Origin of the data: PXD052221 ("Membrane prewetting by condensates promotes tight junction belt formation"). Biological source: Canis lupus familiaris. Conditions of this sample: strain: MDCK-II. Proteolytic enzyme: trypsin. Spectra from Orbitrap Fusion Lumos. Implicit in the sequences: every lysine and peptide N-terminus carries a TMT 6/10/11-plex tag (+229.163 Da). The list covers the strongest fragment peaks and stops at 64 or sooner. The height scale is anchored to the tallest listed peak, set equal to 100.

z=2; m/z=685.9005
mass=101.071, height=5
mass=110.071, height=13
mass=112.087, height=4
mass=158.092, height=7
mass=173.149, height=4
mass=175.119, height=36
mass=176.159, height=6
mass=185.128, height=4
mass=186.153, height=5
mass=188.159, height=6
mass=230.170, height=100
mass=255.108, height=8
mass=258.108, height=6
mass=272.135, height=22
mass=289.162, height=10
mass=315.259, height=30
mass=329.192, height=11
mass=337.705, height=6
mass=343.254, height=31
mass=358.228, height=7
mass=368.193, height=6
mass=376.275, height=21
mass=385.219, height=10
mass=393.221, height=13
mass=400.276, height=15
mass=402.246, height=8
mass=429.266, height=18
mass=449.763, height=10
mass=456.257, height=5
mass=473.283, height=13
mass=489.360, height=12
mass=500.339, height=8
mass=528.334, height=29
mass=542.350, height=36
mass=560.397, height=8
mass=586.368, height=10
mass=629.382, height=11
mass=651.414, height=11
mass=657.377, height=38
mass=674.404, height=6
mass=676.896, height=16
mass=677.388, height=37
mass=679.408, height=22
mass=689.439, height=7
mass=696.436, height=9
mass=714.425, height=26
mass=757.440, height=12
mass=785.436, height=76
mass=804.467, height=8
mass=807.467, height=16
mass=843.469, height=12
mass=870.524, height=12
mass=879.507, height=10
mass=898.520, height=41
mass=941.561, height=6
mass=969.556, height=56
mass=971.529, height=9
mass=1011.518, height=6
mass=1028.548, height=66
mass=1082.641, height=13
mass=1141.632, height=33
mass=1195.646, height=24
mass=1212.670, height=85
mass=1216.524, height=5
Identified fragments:
175.119,y1 +R
289.162,y2 +N
402.246,y3 +L
473.283,y4 +A
586.368,y5 +L
714.425,y6 +Q
843.469,y7 +E
971.529,y8 +Q
1028.548,y9 +G
343.254,b1 +L
400.276,b2 +G
528.334,b3 +Q
657.377,b4 +E
785.436,b5 +Q
898.520,b6 +L
969.556,b7 +A
1082.641,b8 +L
158.092,y1-NH3
272.135,y2-NH3
385.219,y3-NH3
456.257,y4-NH3
1011.518,y9-NH3
315.259,a1
500.339,a3
629.382,a4
757.440,a5
870.524,a6
941.561,a7
676.896,prec-H2O 2+
677.388,prec-NH3 2+
185.128,int(LA)
258.108,int(QE)
101.071,imm Q
112.087,imm R-NH3
230.170,cleaved tag
Ranked matches:
  LGQEQLALNR	firm
Mods: only the fixed ones
Chemical formula: C56[13C]4H104N17[15N]O18
Error: -1.2 ppm
Bonds covered: 9 of 9
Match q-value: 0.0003
From protein: Cingulin (CGN, A7YH32)
Position in protein: 806-815
Protein's organism: Canis lupus
Observed mass: 1369.786 Da